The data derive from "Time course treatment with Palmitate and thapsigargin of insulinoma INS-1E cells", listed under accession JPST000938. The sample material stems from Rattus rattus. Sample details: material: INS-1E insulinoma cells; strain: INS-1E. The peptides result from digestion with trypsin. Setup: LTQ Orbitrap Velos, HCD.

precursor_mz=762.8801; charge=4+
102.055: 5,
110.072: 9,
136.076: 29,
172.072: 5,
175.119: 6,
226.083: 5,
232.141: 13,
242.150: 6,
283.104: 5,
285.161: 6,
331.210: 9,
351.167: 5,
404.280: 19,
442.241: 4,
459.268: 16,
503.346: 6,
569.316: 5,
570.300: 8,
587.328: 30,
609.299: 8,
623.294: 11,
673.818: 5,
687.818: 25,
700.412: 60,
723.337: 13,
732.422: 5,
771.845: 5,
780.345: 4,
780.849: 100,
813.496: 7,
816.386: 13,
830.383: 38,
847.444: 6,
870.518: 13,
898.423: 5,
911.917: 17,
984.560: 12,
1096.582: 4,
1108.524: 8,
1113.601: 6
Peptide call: [iTRAQ8plex]-VVNDDC[Carbamidomethyl]THEADVYIENGIIQQVGR, 0.99
Theoretical neutral mass: 3047.4925 Da; Error: -0.4 ppm; Matched intensity: 90%; Source protein: Dihydropyrimidinase-related protein 5 (Dpysl5, Q9JHU0); Residues: 17-40; Measured neutral mass: 3047.491 Da; Residues the ladder does not order: N3-D4, C6-T7
Identified fragments: imm. E at 102.055 | imm. H at 110.072 | imm. Y at 136.076 | NG internal at 172.072 | y1 at 175.119 | y2 at 232.141 | IQ internal at 242.150 | NGI internal at 285.161 | y3 at 331.210 | b1 at 404.280 | y4-NH3 at 442.241 | y4 at 459.268 | b2 at 503.346 | y5-NH3 at 570.300 | y5 at 587.328 | b8²⁺ at 623.294 | b9²⁺ at 687.818 | y6 at 700.412 | b10²⁺ at 723.337 | b4 at 732.422 | b11-H2O²⁺ at 771.845 | b11²⁺ at 780.849 | y7 at 813.496 | b12²⁺ at 830.383 | b5 at 847.444 | y8 at 870.518 | b13²⁺ at 911.917 | y9 at 984.560 | y10-NH3 at 1096.582 | b7 at 1108.524 | y10 at 1113.601